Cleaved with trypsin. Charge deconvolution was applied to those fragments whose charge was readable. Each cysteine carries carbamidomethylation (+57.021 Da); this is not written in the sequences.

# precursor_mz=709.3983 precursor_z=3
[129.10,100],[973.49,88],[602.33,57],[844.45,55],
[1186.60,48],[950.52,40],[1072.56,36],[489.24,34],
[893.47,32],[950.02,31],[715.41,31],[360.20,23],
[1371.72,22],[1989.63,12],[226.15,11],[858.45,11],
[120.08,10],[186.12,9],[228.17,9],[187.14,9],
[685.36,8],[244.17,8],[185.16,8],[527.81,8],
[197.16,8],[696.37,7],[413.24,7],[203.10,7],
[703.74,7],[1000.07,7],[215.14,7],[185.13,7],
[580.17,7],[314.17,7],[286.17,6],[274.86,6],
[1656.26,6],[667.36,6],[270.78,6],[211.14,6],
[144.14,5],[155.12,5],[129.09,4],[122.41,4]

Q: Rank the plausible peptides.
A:
  KVIAELTGKNVEELIEQGR (99%)

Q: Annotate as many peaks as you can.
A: {"360.20": "y3", "489.24": "y4", "602.33": "y5", "715.41": "y6", "844.45": "y7", "973.49": "y8", "1072.56": "y9", "1186.60": "y10", "1371.72": "y12", "893.47": "y16 2+", "950.02": "y17 2+", "228.17": "b2", "527.81": "b10 2+", "211.14": "b2-NH3", "185.13": "internal IA", "186.12": "internal GK", "187.14": "internal LT-CO", "215.14": "internal LT", "314.17": "internal IAE", "413.24": "internal VIAE", "950.52": "y17 2+ M+1"}

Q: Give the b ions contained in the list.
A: b2 and b10.

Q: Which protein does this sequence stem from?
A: Large ribosomal subunit protein P2 (LOC113502816, A0A7E5WJL7, Trichoplusia ni), residues 41 to 59.